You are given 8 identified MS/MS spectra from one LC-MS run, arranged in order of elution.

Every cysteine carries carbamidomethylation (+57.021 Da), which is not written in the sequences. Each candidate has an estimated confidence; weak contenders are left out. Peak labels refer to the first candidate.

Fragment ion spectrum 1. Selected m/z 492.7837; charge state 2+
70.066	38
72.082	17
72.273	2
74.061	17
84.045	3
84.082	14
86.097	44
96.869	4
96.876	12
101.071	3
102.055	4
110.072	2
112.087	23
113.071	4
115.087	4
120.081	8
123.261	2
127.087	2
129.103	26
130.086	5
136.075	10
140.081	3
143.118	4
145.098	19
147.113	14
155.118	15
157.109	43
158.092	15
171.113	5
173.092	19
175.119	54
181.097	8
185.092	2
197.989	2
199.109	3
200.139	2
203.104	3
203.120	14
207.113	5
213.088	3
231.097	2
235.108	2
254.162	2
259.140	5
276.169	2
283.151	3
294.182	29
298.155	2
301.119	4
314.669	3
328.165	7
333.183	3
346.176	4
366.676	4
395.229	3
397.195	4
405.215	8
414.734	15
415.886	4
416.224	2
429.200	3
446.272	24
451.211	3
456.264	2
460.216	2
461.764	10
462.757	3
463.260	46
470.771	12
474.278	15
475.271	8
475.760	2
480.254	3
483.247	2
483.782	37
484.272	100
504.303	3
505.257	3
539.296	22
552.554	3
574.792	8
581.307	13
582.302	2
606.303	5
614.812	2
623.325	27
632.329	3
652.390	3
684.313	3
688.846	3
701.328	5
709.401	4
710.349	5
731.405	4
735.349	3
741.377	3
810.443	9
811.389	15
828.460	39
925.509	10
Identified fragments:
175.12 → y1
276.17 → y2
333.18 → y3
446.27 → y4
632.33 → y6
731.41 → y7
828.46 → y8
414.73 → y8^2
254.16 → b2
539.30 → b5
652.39 → b6
709.40 → b7
810.44 → b8
157.11 → y1-18
158.09 → y1-17
259.14 → y2-17
483.78 → parent-18^2
484.27 → parent-17^2
143.12 → int LG-28
171.11 → int LG
70.07 → imm. P
72.08 → imm. V
74.06 → imm. T
84.05 → imm. E-18
86.10 → imm. L/I
102.06 → imm. E
112.09 → imm. R-17
Proposed peptide: RPVGELGTR
Conf.: 99%
Next best: n/a
Mods: none; Theoretical neutral mass: 983.5512 Da

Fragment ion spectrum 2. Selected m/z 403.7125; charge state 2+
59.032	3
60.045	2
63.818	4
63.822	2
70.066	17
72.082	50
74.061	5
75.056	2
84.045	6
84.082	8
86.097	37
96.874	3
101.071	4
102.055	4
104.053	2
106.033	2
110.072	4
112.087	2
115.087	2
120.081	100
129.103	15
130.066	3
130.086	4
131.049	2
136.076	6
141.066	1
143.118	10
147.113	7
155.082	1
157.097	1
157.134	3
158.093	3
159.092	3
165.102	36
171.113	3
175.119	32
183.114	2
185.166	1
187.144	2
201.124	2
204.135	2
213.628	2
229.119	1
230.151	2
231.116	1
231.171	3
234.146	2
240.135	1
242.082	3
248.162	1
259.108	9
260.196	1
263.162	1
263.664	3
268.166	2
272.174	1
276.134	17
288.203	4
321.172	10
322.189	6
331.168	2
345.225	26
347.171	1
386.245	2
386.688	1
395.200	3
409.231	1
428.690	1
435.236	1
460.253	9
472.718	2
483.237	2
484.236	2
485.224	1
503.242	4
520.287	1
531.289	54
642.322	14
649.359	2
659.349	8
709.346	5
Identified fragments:
175.12 → y1
288.20 → y2
345.23 → y3
460.25 → y4
531.29 → y5
659.35 → y6
276.13 → b2
347.17 → b3
158.09 → y1-17
642.32 → y6-17
321.17 → y6-18^2
259.11 → b2-17
395.20 → parent-17^2
143.12 → int GI-28
171.11 → int GI
84.05 → imm. Q-17
86.10 → imm. L/I
101.07 → imm. Q
112.09 → imm. R-17
120.08 → imm. F
Proposed peptide: FQADGIR
Conf.: 99%
Next best: n/a
Mods: none; Theoretical neutral mass: 805.4083 Da

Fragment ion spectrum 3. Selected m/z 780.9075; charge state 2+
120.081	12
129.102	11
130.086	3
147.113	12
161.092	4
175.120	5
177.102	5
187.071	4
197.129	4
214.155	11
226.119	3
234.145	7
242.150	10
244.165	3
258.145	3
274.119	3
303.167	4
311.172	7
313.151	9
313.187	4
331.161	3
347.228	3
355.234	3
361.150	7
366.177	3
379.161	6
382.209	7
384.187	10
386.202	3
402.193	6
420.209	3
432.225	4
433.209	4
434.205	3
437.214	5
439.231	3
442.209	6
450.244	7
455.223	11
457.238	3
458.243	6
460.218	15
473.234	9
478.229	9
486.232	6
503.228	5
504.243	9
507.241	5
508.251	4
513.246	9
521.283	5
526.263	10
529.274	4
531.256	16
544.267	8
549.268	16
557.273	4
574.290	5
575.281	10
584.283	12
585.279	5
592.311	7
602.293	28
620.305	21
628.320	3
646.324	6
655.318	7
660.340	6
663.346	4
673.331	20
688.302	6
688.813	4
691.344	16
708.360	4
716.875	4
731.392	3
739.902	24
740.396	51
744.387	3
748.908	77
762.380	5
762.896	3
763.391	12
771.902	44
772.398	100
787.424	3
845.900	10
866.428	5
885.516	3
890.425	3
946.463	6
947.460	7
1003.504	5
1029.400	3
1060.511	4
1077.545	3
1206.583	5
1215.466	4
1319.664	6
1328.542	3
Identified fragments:
147.11 → y1
420.21 → y4
507.24 → y5
1077.55 → y10
1206.58 → y11
1319.66 → y12
660.34 → y12^2
716.88 → y13^2
242.15 → b2
355.23 → b3
129.10 → y1-18
130.09 → y1-17
258.15 → y2-18
457.24 → y9-17^2
1060.51 → y10-17
708.36 → y13-17^2
214.16 → a2
748.91 → parent-64^2
771.90 → parent-18^2
772.40 → parent-17^2
Proposed peptide: QLLEM(+15.99)RPGLSGSEK
Conf.: 99%
Next best: n/a
Mods: oxidation on M5; Theoretical neutral mass: 1559.7977 Da

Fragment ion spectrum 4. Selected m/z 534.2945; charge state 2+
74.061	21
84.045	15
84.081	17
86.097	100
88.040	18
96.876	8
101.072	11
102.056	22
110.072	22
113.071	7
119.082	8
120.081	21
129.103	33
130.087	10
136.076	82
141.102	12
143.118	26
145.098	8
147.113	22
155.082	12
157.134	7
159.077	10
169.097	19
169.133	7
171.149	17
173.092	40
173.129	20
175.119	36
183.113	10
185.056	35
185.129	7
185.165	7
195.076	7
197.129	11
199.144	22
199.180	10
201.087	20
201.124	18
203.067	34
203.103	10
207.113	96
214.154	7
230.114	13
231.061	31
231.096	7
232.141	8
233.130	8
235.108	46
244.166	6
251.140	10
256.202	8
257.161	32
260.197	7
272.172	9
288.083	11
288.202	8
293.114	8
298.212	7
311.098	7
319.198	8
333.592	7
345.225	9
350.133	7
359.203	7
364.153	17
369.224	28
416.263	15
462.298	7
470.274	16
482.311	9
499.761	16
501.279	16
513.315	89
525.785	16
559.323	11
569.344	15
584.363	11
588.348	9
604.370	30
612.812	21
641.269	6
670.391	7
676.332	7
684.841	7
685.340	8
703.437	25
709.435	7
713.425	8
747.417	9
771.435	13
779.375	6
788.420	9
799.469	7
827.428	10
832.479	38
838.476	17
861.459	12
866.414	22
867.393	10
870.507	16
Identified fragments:
175.12 → y1
272.17 → y2
369.22 → y3
482.31 → y4
709.44 → y6
838.48 → y7
230.11 → b2
74.06 → a1
525.79 → parent-17^2
84.05 → imm. E-18
86.10 → imm. L/I
101.07 → imm. Q
102.06 → imm. E
Proposed peptide: TQENLLPPR
Conf.: 90%
Next best: n/a
Mods: none; Theoretical neutral mass: 1066.5771 Da
Probably mixed in: DDGSPEHNYAPAIGR, 3+, precursor 533.58. Ions: b2 231.06, y2 232.14, b3 288.08, y3 345.23, y4 416.26, y5 513.32, y7 747.42, y8 861.46

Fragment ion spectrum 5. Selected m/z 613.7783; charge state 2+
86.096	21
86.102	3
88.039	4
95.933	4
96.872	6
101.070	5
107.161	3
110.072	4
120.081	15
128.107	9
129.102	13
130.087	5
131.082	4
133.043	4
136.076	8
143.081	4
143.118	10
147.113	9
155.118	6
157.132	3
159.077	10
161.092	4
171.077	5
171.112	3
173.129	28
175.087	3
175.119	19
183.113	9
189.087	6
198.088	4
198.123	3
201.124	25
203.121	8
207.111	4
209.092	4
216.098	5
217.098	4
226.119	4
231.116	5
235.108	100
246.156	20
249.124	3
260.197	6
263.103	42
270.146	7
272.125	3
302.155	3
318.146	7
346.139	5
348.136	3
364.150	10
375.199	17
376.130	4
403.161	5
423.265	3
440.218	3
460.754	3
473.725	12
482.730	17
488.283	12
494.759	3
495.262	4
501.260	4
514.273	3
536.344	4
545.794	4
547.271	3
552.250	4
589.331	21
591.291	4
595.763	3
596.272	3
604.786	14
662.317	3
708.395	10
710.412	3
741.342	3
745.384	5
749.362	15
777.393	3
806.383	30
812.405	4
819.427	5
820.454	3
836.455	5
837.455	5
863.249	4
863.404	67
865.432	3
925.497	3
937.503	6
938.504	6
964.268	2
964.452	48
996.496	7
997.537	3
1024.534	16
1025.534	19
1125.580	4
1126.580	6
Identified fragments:
175.12 → y1
246.16 → y2
375.20 → y3
488.28 → y4
589.33 → y5
749.36 → y6
806.38 → y7
863.40 → y8
964.45 → y9
482.73 → y9^2
263.10 → b2
364.15 → b3
473.73 → y9-18^2
346.14 → b3-18
403.16 → b4-18
88.04 → a1
235.11 → a2
131.08 → int TG-28
159.08 → int TG
198.09 → int TGG-18
216.10 → int TGG
249.12 → int FT
376.13 → int TGGC
86.10 → imm. L/I
120.08 → imm. F
133.04 → imm. C(cam)
Proposed peptide: DFTGGCTIEAR
Conf.: 99%
Next best: n/a
Mods: only the fixed ones; Theoretical neutral mass: 1225.5397 Da
Probably mixed in: VTSTQGDLYLK, 2+, precursor 612.83. Ions: y1 147.11, b2 201.12, y2 260.20, y4 536.34, y6 708.40, y7 836.46, y8 937.50, y9 1024.53, y10 1125.58

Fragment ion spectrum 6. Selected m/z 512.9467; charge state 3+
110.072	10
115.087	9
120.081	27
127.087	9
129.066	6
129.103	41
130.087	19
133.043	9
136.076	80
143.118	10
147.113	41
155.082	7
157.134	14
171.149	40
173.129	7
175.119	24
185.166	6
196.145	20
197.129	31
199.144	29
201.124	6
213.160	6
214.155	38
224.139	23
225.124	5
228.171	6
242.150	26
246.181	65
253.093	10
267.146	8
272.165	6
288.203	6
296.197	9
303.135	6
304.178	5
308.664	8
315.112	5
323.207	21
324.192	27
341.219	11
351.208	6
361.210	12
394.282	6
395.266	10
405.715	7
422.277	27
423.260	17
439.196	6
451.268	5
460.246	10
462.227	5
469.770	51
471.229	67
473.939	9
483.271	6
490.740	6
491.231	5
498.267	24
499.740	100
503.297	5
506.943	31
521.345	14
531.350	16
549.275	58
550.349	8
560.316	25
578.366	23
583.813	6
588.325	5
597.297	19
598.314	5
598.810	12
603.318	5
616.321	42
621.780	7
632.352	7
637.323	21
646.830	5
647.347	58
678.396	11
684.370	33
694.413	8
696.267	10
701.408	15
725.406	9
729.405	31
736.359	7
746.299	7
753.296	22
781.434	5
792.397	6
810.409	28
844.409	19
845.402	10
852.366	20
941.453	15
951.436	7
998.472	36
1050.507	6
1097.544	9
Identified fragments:
147.11 → y1
246.18 → y2
361.21 → y3
498.27 → y4
684.37 → y6
941.45 → y8
471.23 → y8^2
998.47 → y9
499.74 → y9^2
1097.54 → y10
549.28 → y10^2
598.81 → y11^2
242.15 → b2
341.22 → b3
129.10 → y1-18
130.09 → y1-17
228.17 → y2-18
462.23 → y8-18^2
490.74 → y9-18^2
491.23 → y9-17^2
224.14 → b2-18
225.12 → b2-17
323.21 → b3-18
324.19 → b3-17
422.28 → b4-18
423.26 → b4-17
521.35 → b5-18
578.37 → b6-18
637.32 → b12-18^2
214.16 → a2
506.94 → parent-18^3
127.09 → int GP-28
155.08 → int GP
171.15 → int VV-28
185.17 → int LV-28
199.14 → int VV
213.16 → int LV
253.09 → int HD
315.11 → int GPC
439.20 → int SVHD
110.07 → imm. H
133.04 → imm. C(cam)
Proposed peptide: QLVVVGPCSVHDVK
Conf.: 99%
Next best: n/a
Mods: only the fixed ones; Theoretical neutral mass: 1535.8130 Da

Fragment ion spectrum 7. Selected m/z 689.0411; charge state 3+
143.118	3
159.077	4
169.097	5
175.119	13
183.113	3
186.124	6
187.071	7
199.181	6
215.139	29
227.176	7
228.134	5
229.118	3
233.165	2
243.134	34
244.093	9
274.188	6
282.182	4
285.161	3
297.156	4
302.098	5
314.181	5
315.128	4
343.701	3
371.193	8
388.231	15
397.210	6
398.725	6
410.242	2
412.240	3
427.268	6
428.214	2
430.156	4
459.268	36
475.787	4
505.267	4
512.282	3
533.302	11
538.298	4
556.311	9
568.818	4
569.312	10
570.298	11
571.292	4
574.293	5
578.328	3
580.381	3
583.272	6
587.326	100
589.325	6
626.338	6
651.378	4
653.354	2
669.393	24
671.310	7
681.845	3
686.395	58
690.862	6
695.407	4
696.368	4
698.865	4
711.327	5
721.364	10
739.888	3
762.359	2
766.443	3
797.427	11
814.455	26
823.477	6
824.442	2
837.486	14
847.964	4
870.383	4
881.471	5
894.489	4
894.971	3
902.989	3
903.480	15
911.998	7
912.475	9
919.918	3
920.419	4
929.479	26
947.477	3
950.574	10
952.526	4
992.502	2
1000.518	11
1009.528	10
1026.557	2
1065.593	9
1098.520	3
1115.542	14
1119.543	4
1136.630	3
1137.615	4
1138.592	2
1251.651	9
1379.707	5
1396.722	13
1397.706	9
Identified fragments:
175.12 → y1
274.19 → y2
388.23 → y3
459.27 → y4
587.33 → y5
686.40 → y6
343.70 → y6^2
814.46 → y7
929.48 → y8
1000.52 → y9
1115.54 → y10
1396.72 → y13
698.87 → y13^2
847.96 → y16^2
912.00 → y17^2
243.13 → b2
371.19 → b3
428.21 → b4
556.31 → b5
669.39 → b6
766.44 → b7
837.49 → b8
950.57 → b9
475.79 → b9^2
1065.59 → b10
533.30 → b10^2
1136.63 → b11
568.82 → b11^2
1251.65 → b12
626.34 → b12^2
1379.71 → b13
739.89 → b14^2
570.30 → y5-17
797.43 → y7-17
1098.52 → y10-17
902.99 → y17-18^2
903.48 → y17-17^2
538.30 → b5-18
651.38 → b6-18
410.24 → b8-18^2
681.85 → b13-17^2
215.14 → a2
159.08 → int DA-28
169.10 → int PA
186.12 → int GK
187.07 → int DA
228.13 → int QV
229.12 → int LD
244.09 → int DQ
282.18 → int LPA
302.10 → int DAD
314.18 → int QGK
315.13 → int EQG
397.21 → int PALD
427.27 → int QGKL
430.16 → int DADQ
583.27 → int PALDAD
Proposed peptide: IEQGKLPALDADQVQANVR
Conf.: 99%
Next best: n/a
Mods: none; Theoretical neutral mass: 2064.0964 Da

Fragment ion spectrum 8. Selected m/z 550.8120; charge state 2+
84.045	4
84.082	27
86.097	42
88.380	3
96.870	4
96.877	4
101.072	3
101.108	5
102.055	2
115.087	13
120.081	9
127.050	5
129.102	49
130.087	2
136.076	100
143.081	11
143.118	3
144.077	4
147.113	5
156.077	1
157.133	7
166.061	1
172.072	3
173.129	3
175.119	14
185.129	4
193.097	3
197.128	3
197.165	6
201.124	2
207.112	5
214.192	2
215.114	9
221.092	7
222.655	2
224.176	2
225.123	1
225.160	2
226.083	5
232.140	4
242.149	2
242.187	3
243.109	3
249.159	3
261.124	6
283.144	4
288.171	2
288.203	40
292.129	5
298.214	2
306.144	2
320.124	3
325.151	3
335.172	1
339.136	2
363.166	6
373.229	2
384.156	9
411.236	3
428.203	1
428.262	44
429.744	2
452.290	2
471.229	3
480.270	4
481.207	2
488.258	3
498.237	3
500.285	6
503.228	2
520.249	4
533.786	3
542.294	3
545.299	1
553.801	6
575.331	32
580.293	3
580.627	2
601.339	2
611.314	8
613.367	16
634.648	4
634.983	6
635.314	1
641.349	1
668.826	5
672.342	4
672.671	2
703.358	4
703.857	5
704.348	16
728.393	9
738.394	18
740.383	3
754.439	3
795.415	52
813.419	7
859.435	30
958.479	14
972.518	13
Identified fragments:
175.12 → y1
288.20 → y2
500.29 → y4
613.37 → y5
728.39 → y6
859.44 → y7
972.52 → y8
242.19 → b2
373.23 → b3
488.26 → b4
601.34 → b5
813.42 → b7
224.18 → b2-18
225.16 → b2-17
471.23 → b4-17
795.42 → b7-18
101.11 → a1
214.19 → a2
542.29 → parent-17^2
84.08 → imm. K-17
86.10 → imm. L/I
Proposed peptide: KIMDLPDLR
Conf.: 99%
Next best: n/a
Mods: none; Theoretical neutral mass: 1099.6060 Da
Probably mixed in: AAYGYFPVGR, 2+, precursor 550.78. Ions: b2 143.08, y2 232.14, b3 306.14, b4 363.17, y4 428.26, y5 575.33, y6 738.39, y8 958.48

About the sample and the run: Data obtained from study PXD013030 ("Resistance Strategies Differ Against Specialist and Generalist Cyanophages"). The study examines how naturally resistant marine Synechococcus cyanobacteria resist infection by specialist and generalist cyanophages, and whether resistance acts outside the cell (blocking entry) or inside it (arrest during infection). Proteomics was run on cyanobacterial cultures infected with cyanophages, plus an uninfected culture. Experimental condition: organism: Synechococcus; treatment: cyanophage infection. Proteolysis was carried out with trypsin. The fragmentation method was HCD, and the measurements were made on Q Exactive.